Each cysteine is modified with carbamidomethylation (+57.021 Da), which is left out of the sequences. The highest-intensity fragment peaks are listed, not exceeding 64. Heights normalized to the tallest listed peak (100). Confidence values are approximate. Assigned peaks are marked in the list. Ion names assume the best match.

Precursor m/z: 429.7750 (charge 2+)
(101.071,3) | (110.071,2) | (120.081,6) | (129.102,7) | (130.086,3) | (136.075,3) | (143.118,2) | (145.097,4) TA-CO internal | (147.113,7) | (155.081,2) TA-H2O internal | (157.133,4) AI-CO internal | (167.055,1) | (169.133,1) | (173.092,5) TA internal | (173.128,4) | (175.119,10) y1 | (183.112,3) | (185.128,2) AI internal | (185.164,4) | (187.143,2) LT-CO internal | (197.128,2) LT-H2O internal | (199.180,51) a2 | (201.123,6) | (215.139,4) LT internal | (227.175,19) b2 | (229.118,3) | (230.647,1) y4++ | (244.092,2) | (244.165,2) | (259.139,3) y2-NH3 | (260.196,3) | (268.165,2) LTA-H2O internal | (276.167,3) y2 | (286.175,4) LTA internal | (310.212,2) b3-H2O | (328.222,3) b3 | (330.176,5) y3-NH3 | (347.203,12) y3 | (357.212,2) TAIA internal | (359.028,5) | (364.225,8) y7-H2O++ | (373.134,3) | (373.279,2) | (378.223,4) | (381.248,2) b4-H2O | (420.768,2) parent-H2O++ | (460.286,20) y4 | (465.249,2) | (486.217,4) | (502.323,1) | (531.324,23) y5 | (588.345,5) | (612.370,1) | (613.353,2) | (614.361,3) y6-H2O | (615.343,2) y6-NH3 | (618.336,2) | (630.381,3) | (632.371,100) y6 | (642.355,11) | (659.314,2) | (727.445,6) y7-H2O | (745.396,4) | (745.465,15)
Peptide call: ILTAIATR, probability 0.99
Modified residues: none
Observed mass: 857.535 Da

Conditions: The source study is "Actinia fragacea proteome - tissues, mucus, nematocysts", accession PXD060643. Source organism: Actinia fragacea. Sample conditions: material: nematocysts; extract: SDT buffer protein extract, trypsin digest. The digestion used trypsin. MS instrument: Q Exactive HF.